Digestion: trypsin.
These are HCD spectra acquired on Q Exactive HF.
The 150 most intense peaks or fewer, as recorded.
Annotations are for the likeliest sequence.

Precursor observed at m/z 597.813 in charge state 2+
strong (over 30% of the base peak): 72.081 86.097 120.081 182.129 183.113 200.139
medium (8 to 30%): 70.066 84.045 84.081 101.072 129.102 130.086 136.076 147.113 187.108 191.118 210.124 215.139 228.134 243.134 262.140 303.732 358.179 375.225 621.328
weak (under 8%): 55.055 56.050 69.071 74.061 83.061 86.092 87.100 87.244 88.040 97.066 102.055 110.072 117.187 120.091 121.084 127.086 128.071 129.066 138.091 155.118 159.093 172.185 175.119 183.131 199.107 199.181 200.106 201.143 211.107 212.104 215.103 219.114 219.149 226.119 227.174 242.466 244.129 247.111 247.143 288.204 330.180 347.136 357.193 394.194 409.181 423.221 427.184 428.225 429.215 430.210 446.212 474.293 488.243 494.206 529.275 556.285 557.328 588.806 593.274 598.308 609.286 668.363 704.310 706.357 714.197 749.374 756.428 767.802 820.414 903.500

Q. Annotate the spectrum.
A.
mz,ion
147.113,y1 +K
262.140,y2 +D
375.225,y3 +I
474.293,y4 +V
621.328,y5 +M[+15.9949]
228.134,b2 +QV
129.102,y1-H2O
130.086,y1-NH3
244.129,y2-H2O
557.328,y5-CH4SO
756.428,y7-CH4SO
903.500,y8-CH4SO
210.124,b2-H2O
211.107,b2-NH3
357.193,b3-H2O
358.179,b3-NH3
428.225,b4-H2O
429.215,b4-NH3
556.285,b5-H2O
704.310,b6-NH3
101.072,a1
200.139,a2
588.806,p-H2O++
191.118,int FA-CO
219.114,int FA
219.149,int VF-CO
247.111,int M[+15.9949]V
247.143,int VF
494.206,int FAQM[+15.9949]
72.081,imm V
84.045,imm Q-NH3
84.081,imm K-NH3
86.097,imm L/I
88.040,imm D
120.081,imm F
87.100,imm L/I iso1
121.084,imm F iso1
201.143,a2 iso1

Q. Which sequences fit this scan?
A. QVFAQM[+15.9949]VIDK, probability 99%

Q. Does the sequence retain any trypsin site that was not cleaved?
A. None.

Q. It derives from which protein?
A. Foldase protein PrsA (prsA, A0ABM9MS24), residues 54 to 63.